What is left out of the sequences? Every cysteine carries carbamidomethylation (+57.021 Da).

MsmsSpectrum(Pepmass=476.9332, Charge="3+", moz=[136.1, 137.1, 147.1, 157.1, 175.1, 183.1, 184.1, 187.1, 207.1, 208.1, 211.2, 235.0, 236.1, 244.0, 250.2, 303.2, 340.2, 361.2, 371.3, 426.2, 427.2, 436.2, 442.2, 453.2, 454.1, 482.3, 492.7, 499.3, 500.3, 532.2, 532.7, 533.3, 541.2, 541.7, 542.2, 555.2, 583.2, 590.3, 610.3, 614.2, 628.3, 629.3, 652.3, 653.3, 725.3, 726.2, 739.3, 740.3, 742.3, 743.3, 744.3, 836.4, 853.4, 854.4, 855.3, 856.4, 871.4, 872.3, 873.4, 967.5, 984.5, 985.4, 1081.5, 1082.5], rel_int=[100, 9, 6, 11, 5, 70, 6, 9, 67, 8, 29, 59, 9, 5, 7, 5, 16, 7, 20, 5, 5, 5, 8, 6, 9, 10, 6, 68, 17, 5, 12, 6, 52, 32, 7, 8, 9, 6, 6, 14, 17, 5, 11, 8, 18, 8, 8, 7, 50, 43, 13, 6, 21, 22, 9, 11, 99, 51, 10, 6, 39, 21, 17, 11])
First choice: YALPIENEPVRK, probability 99%
Modifications: none
Molecular formula: C65H105N17O19
Mass error: +0.4 ppm
Matched intensity: 64%
Bonds covered: 9 of 11
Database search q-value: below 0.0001
From protein: peptidylprolyl isomerase (Tery_1312, Q116D7)
Fragment annotation:
mz,ion
136.1,imm. Y
147.1,y1
207.1,a2
235.0,b2
250.2,y4²⁺
303.2,y2
436.2,y7²⁺
482.3,y4-NH3
492.7,y8²⁺
499.3,y4
500.3,y4 13C
532.2,y9-H2O²⁺
541.2,y9²⁺
610.3,y5-H2O
628.3,y5
629.3,y5 13C
725.3,y6-NH3
726.2,y6-NH3 13C
742.3,y6
853.4,y7-H2O
854.4,y7-NH3
855.3,y7-NH3 13C
871.4,y7
872.3,y7 13C
967.5,y8-NH3
984.5,y8
985.4,y8 13C
1081.5,y9
1082.5,y9 13C

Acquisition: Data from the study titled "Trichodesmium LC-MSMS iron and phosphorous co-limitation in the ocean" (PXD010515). The specimen is from Trichodesmium erythraeum IMS101. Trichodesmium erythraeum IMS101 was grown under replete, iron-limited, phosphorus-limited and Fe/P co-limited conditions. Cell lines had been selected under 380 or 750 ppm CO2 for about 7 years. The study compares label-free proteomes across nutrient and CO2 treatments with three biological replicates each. Sample details: strain: IMS101. Proteins were proteolysed with trypsin. Instrument | Orbitrap Fusion. Fragment masses are of low resolution, good to about 0.5 m/z.